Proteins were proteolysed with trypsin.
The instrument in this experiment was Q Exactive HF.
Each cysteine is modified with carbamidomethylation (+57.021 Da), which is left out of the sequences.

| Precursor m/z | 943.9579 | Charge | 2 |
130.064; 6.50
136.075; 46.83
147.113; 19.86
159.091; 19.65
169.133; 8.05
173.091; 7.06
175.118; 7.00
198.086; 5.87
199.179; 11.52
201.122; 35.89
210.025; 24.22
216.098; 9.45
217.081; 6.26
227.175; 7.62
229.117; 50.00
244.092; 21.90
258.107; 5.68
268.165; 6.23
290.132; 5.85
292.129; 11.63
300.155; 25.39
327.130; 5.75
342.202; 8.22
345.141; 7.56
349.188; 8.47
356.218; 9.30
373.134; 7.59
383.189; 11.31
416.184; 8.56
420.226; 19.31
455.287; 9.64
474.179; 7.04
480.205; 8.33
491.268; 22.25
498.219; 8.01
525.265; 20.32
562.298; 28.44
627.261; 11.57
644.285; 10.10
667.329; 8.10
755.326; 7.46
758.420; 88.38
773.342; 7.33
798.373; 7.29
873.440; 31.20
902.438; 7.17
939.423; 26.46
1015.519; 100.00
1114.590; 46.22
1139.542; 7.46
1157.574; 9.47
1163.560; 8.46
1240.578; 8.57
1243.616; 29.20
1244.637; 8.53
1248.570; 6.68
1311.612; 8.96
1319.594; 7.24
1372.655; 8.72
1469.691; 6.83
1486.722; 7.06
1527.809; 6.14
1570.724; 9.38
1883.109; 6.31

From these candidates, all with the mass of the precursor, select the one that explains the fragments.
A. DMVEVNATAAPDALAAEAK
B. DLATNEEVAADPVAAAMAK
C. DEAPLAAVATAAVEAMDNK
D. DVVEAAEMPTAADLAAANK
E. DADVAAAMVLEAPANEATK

Answer: B, DLATNEEVAADPVAAAMAK. Matched fragment ions of the b and y series: 2 for A, 15 for B, 1 for C, 1 for D and 1 for E.

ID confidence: secure
Fragment matches: 1015.52 (y11) | 758.42 (y8) | 229.12 (b2) | 1114.59 (y12) | 201.12 (a2) | 873.44 (y9) | 1243.62 (y13) | 562.30 (y6) | 300.16 (b3) | 491.27 (y5) | 244.09 (internal NE) | 147.11 (y1) | 420.23 (y4) | 627.26 (b6-17) | 383.19 (b4-18) | 644.29 (b6) | 216.10 (internal TN) | 1570.72 (y16-17) | 1372.66 (y14) | 349.19 (y3) | 498.22 (b5-17) | 373.13 (internal NEE) | 345.14 (internal TNE) | 755.33 (b7-18) | 1486.72 (y15) | 173.09 (internal AT) | 474.18 (internal TNEE) | 1469.69 (y15-17) | 268.17 (internal PVA) | 198.09 (internal TN-18) | 327.13 (internal TNE-18) | 258.11 (internal AAD)